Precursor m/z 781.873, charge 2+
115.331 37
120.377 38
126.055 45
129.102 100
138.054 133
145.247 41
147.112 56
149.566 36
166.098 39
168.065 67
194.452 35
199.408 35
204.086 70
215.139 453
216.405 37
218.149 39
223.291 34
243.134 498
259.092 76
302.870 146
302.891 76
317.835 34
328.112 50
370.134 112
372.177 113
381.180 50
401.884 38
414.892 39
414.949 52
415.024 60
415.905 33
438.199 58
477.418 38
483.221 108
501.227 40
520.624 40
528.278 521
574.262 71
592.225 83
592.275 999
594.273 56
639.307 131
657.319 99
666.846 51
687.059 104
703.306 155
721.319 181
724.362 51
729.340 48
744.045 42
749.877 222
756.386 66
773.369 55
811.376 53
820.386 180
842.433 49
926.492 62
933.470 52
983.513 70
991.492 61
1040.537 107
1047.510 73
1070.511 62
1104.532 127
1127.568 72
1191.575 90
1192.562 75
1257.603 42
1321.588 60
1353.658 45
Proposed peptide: LEESGGGLVQ(deam)PGGSM(ox)K (0.75); IEESGGGLVQ(deam)PGGSM(ox)K (0.20)
Fragment assignments for the first candidate:
592.28,y6+
528.28,y6-CH4SO+
243.13,b2+
215.14,a2+
749.88,prec-CH4SO++
721.32,y7+
820.39,y8+
703.31,y7-H2O+
1104.53,y12+
372.18,b3+
1040.54,y12-CH4SO+
129.10,y1-H2O+
657.32,y7-CH4SO+
1191.58,y13+
259.09,internal EE
1047.51,y11+
1127.57,y13-CH4SO+
574.26,y6-H2O+
983.51,y11-CH4SO+
756.39,y8-CH4SO+
926.49,y10-CH4SO+
438.20,y4+
147.11,y1+
933.47,y9+
381.18,y3+
842.43,b9+

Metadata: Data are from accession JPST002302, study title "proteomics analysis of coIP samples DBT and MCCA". The sample is from Mus musculus. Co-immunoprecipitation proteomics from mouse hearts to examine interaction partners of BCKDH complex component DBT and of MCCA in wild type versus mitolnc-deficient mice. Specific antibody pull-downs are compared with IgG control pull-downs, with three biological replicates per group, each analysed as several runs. The sample: genotype: wild type; treatment: IgG control pull-down. Digestion: trypsin. Spectra were recorded on Q Exactive using HCD fragmentation.